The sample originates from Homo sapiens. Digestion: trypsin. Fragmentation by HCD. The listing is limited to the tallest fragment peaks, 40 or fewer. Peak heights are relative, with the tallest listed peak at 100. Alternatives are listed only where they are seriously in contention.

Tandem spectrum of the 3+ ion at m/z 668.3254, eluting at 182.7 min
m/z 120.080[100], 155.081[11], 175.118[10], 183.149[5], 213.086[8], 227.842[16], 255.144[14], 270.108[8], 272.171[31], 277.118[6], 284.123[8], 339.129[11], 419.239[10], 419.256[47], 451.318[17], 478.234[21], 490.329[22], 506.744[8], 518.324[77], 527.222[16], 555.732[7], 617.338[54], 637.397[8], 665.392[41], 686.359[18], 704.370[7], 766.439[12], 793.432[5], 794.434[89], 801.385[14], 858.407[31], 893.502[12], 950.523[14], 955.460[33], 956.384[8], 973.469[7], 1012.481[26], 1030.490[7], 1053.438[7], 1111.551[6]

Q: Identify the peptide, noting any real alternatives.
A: {"[TMTpro]-NVFEVGPGDS[Phospho]PTFPR": "99%"}

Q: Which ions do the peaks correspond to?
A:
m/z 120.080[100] imm. F, 155.081[11] internal GP, 175.118[10] y1, 183.149[5] ?, 213.086[8] ?, 227.842[16] ?, 255.144[14] y2-NH3, 270.108[8] internal PGD, 272.171[31] y2, 277.118[6] internal FE, 284.123[8] ?, 339.129[11] ?, 419.239[10] y3, 419.256[47] b1, 451.318[17] ?, 478.234[21] y9-H3PO4++, 490.329[22] a2, 506.744[8] y10-H3PO4++, 518.324[77] b2, 527.222[16] y9++, 555.732[7] y10++, 617.338[54] y5, 637.397[8] a3, 665.392[41] b3, 686.359[18] y6-H3PO4, 704.370[7] ?, 766.439[12] a4, 793.432[5] ?, 794.434[89] b4, 801.385[14] y7-H3PO4, 858.407[31] y8-H3PO4, 893.502[12] b5, 950.523[14] b6, 955.460[33] y9-H3PO4, 956.384[8] y8, 973.469[7] ?, 1012.481[26] y10-H3PO4, 1030.490[7] ?, 1053.438[7] y9, 1111.551[6] y11-H3PO4